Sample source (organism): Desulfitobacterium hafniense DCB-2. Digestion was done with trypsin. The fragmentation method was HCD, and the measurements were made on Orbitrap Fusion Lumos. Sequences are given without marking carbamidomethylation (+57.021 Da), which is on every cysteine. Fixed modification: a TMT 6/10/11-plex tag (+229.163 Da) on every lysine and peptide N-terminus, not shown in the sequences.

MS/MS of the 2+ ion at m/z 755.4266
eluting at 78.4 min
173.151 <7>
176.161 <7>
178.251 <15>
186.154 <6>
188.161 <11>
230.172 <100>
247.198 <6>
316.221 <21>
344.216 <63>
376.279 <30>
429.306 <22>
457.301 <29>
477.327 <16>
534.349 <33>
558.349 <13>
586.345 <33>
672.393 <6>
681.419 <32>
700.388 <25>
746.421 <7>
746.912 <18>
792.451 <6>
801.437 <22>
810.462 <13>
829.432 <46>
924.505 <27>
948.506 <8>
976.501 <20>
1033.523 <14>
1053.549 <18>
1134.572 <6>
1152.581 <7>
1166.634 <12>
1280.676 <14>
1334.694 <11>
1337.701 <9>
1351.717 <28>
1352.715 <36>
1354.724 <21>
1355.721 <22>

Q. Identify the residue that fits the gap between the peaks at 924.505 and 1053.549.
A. A gap of 129.044 fits glutamate (E), residue mass 129.043.

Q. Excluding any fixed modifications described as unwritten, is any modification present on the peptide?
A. No, none.

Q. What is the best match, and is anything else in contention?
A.
* NLENEFGTK | high

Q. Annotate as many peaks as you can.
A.
- intact tag, 230.172
- b1, 344.216
- b5, 829.432
- y3, 534.349
- b3, 586.345
- y4, 681.419
- y1, 376.279
- b2, 457.301
- y6, 924.505
- b4, 700.388
- a5, 801.437
- a2, 429.306
- a1, 316.221
- b6, 976.501
- prec-NH3(2+), 746.912
- y7, 1053.549
- y2, 477.327
- b7, 1033.523
- y5, 810.462
- a3, 558.349
- y8, 1166.634
- a6, 948.506
- prec-H2O(2+), 746.421
- b8, 1134.572
- y5-H2O, 792.451
- a4, 672.393

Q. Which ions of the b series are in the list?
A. b1, b2, b3, b4, b5, b6, b7 and b8.

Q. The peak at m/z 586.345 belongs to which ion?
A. m/z 586.345 corresponds to b3, i.e. the first 3 residues (NLE), charge 1+.